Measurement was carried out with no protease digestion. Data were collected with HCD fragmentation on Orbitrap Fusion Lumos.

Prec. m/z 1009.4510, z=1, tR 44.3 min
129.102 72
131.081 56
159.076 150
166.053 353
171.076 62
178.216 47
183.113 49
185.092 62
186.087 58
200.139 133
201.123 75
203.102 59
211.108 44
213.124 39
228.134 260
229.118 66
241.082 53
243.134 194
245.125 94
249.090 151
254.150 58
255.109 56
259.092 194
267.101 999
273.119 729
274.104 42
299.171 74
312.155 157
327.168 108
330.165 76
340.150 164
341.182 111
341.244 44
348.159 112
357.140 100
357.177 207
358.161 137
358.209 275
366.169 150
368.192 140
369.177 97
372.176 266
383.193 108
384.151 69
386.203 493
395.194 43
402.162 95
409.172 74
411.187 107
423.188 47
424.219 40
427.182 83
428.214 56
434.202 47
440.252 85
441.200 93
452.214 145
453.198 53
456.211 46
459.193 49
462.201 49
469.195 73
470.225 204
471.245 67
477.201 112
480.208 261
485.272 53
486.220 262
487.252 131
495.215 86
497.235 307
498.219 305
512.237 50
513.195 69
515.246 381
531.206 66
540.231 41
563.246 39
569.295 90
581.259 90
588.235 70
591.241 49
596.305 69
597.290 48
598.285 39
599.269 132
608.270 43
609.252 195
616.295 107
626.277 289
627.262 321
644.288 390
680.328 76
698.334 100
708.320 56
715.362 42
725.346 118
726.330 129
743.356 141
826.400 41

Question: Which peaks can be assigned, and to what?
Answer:
166.053: y1 +M[Oxidation]
267.101: y2 +T
366.169: y3 +V
495.215: y4 +E
159.076: b2 +SA
273.119: b3 +N
386.203: b4 +L
515.246: b5 +E
644.288: b6 +E
743.356: b7 +V
203.102: y2-CH4SO
249.090: y2-H2O
348.159: y3-H2O
477.201: y4-H2O
368.192: b4-H2O
369.177: b4-NH3
497.235: b5-H2O
498.219: b5-NH3
626.277: b6-H2O
627.262: b6-NH3
725.346: b7-H2O
726.330: b7-NH3
826.400: b8-H2O
131.081: a2
245.125: a3
358.209: a4
487.252: a5
616.295: a6
715.362: a7
183.113: internal-VT-H2O
186.087: internal-AN
200.139: internal-NL-CO
201.123: internal-VT
211.108: internal-EV-H2O
228.134: internal-NL
229.118: internal-EV
241.082: internal-EE-H2O
243.134: internal-LE
259.092: internal-EE
299.171: internal-ANL
312.155: internal-EVT-H2O
330.165: internal-EVT
340.150: internal-EEV-H2O
357.177: internal-NLE
358.161: internal-EEV
372.176: internal-LEE
428.214: internal-ANLE
471.245: internal-LEEV
486.220: internal-NLEE

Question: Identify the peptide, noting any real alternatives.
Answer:
* SANLEEVTM[Oxidation], firm

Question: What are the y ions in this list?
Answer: y1, y2, y3 and y4.